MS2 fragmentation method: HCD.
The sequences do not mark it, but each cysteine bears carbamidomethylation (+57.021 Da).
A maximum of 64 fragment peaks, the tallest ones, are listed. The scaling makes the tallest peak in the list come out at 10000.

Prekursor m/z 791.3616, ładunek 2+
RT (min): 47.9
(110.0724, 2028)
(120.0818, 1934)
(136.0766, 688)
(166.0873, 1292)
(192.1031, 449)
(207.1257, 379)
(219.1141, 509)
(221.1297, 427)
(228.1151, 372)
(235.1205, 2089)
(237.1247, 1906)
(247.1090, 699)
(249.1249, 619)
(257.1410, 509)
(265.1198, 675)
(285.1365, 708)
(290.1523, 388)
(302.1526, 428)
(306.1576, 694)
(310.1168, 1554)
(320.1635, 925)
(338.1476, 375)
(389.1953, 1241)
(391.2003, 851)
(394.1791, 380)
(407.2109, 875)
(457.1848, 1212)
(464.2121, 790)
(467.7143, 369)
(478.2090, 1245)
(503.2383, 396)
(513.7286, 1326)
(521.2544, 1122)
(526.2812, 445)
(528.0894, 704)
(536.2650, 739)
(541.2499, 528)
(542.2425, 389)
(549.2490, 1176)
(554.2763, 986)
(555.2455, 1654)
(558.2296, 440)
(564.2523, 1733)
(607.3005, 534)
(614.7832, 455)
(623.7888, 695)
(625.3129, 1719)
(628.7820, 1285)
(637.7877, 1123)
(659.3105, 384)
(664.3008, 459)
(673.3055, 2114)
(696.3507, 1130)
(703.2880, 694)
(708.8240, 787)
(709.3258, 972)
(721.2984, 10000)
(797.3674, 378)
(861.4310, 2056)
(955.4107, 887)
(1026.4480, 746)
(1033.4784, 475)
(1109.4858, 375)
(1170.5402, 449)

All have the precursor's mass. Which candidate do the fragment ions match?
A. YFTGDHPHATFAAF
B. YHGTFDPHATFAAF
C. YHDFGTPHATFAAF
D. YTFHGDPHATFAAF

D
How many b and y ions match? 13 for A, 12 for B, 12 for C and 17 for D.

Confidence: high
Explained peaks: immonium H = 110.0724, immonium F = 120.0818, immonium Y = 136.0766, y1 = 166.0873, int PH-CO = 207.1257, y2-H2O = 219.1141, int TF-CO = 221.1297, int PH = 235.1205, y2 = 237.1247, b2-H2O = 247.1090, int TF = 249.1249, int FH-CO = 257.1410, b2 = 265.1198, int FH = 285.1365, y3-H2O = 290.1523, int ATF-H2O = 302.1526, int PHA = 306.1576, int HGD = 310.1168, int ATF = 320.1635, int ATFA = 391.2003, b3-H2O = 394.1791, int FHGD = 457.1848, b8(2+) = 478.2090, b9(2+) = 513.7286, a4 = 521.2544, b4 = 549.2490, int PHATF = 554.2763, b10-H2O(2+) = 555.2455, b10(2+) = 564.2523, int PHATFA = 625.3129, b11-H2O(2+) = 628.7820, b11(2+) = 637.7877, y12(2+) = 659.3105, b12-H2O(2+) = 664.3008, b12(2+) = 673.3055, b6-H2O = 703.2880, b13(2+) = 708.8240, b13(2+)+i = 709.3258, b6 = 721.2984, y8 = 861.4310, b8 = 955.4107, b9 = 1026.4480, y10 = 1033.4784, b10-H2O = 1109.4858, y11 = 1170.5402